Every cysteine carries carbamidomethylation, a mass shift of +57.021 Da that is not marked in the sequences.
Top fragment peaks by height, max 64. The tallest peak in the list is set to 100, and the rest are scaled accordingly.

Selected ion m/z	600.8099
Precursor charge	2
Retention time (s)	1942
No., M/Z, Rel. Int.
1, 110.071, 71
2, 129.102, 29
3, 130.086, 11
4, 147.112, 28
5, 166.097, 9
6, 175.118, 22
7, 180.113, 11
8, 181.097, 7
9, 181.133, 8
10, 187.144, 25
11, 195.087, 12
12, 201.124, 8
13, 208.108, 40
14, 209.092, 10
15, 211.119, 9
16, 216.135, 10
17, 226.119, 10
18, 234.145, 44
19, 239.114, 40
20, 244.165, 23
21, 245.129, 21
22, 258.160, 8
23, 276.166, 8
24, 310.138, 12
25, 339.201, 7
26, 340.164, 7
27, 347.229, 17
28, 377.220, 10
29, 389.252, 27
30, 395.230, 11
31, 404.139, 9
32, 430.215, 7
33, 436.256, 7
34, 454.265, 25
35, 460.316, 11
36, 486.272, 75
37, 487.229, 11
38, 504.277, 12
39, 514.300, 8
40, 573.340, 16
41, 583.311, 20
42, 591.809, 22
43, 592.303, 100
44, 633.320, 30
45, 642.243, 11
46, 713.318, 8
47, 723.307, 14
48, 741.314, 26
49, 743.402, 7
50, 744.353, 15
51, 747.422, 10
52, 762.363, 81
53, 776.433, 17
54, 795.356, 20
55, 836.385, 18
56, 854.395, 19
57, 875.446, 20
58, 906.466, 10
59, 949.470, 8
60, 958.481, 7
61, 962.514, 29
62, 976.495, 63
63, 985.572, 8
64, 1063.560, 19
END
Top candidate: HTWGCVLLSK, 0.90
Modified residues: only the fixed ones | Cleavages seen: 8 of 9 | Stretches of unproven order: G4-C5
Annotation: 110.071 (imm(H)), 129.102 (y1-H2O), 130.086 (y1-NH3), 147.112 (y1), 211.119 (a2), 216.135 (y2-H2O), 234.145 (y2), 239.114 (b2), 347.229 (y3), 404.139 (internal WGC), 460.316 (y4), 486.272 (internal CVLL), 591.809 (p-H2O++), 592.303 (p-NH3++), 642.243 (b5), 713.318 (a6), 723.307 (b6-H2O), 741.314 (b6), 776.433 (y7), 836.385 (b7-H2O), 854.395 (b7), 949.470 (b8-H2O), 962.514 (y8), 1063.560 (y9)

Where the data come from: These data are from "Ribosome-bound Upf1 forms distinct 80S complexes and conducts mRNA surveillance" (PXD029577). The sample derives from Saccharomyces cerevisiae. Recorded for this sample: method: Orbitrap Fusion Lumos, C-terminal FLAG tag dataset. The digesting enzyme was trypsin.